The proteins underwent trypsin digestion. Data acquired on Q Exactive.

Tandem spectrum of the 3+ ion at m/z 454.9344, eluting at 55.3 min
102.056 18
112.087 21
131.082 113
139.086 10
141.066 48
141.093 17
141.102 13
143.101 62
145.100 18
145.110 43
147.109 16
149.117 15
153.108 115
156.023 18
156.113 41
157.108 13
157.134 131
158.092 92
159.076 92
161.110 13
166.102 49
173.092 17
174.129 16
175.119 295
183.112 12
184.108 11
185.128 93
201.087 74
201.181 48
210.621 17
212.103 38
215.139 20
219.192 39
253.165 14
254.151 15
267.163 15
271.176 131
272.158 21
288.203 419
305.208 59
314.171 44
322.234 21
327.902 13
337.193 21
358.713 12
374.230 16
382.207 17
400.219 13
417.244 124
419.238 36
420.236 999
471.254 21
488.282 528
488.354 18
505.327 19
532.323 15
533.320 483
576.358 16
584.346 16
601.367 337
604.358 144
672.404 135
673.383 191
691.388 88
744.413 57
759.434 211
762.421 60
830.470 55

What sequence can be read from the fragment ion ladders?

Precursor m/z 454.9344, charge 3+, neutral mass 1361.781 Da.

The y ions, taken from the C-terminus, build up from water plus a proton (19.018):
y1 175.119: +156.101 = R
y2 288.203: +113.084 = L/I
y3 417.244: +129.041 = E
y4 488.282: +71.038 = A
y5 601.367: +113.085 = L/I
y6 672.404: +71.037 = A
y8 830.470: +158.066 = possibly A + S, or G + T
MH+ exceeds the last y ion by 532.32, corresponding to possibly D + L/I, or E + V, after taking off the terminal +304.21

Here is the b series, read from the N-terminus and starting from a proton (1.007):
b1 420.236: +419.229 = a mass that would fit D, after taking off the terminal +304.21
b2 533.320: +113.084 = L/I
b4 691.388: +158.068 = possibly A + S, or G + T
b5 762.421: +71.033 = A

Putting the steps together: (419.229 Da)L(158.068 Da)ALAELR. This is not a full sequence. L = Leu or Ile.

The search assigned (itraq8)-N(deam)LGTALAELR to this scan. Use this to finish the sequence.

The gap of 419.229 is (itraq8)-N(deam), calculated 419.232.
The gap of 158.068 is GT, calculated 158.069.
Whole peptide: calculated 1361.782 Da, measured 1361.781.

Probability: 99%
Assigned peaks: 102.06: imm E, 112.09: imm R-17, 131.08: GT-28 internal, 141.07: GT-18 internal, 157.11: y1-18, 157.13: AL-28 internal, 158.09: y1-17, 159.08: GT internal, 173.09: TA internal, 175.12: y1, 185.13: AL internal, 201.09: AE internal, 254.15: LGT-18 internal, 271.18: y2-17, 272.16: LGT internal, 288.20: y2, 314.17: LAE internal, 400.22: y3-17, 417.24: y3, 420.24: b1, 471.25: y4-17, 488.28: y4, 505.33: a2, 533.32: b2, 584.35: y5-17, 601.37: y5, 672.40: y6, 673.38: b4-18, 691.39: b4, 744.41: b5-18, 762.42: b5, 830.47: y8